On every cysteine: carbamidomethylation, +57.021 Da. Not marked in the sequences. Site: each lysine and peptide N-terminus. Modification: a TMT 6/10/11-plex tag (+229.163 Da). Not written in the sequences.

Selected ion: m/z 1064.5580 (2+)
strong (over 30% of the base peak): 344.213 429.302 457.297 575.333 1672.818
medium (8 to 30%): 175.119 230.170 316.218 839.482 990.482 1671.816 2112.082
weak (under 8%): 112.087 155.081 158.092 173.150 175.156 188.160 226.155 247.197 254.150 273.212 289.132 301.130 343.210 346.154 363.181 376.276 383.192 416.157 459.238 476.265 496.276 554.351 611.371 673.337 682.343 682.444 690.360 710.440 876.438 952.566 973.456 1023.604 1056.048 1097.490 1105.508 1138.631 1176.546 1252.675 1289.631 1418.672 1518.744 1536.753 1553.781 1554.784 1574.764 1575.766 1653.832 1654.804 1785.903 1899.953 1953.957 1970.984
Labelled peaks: {"y1": 175.119, "y3": 363.181, "y4": 476.265, "y5": 575.333, "y6": 690.360, "y7": 876.438, "y8": 990.482, "y9": 1105.508, "y10": 1176.546, "y11": 1289.631, "y12": 1418.672, "y14": 1574.764, "y15": 1671.816, "b1": 344.213, "b2": 457.297, "b3": 554.351, "b4": 611.371, "b5": 710.440, "b6": 839.482, "b7": 952.566, "b8": 1023.604, "b9": 1138.631, "b10": 1252.675, "b12": 1553.781, "y1-NH3": 158.092, "y2-NH3": 289.132, "y3-NH3": 346.154, "y4-NH3": 459.238, "y6-NH3": 673.337, "y8-NH3": 973.456, "y15-NH3": 1654.804, "b12-NH3": 1536.753, "a1": 316.218, "a2": 429.302, "a5": 682.444, "parent-NH3^2": 1056.048, "int(PG)": 155.081, "int(PGV)": 254.150, "int(NW)": 301.130, "int(PGVE)": 383.192, "int(DNW)": 416.157, "int(PGVEI)": 496.276, "immonium R-NH3": 112.087, "whole tag": 230.170}
Interpretation: NLPGVEIADNWDVLGMR 99%
Precursor error: +1.4 ppm | Share of listed intensity explained: 79% | Bonds covered: 15 of 16

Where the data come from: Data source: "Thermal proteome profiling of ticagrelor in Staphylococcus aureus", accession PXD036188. The origin of the sample is Staphylococcus aureus. Experimental condition: tmt mix: ticagrelor doses and temperatures (2D thermal proteome profiling). The digesting enzyme was trypsin. Instrument: Q Exactive.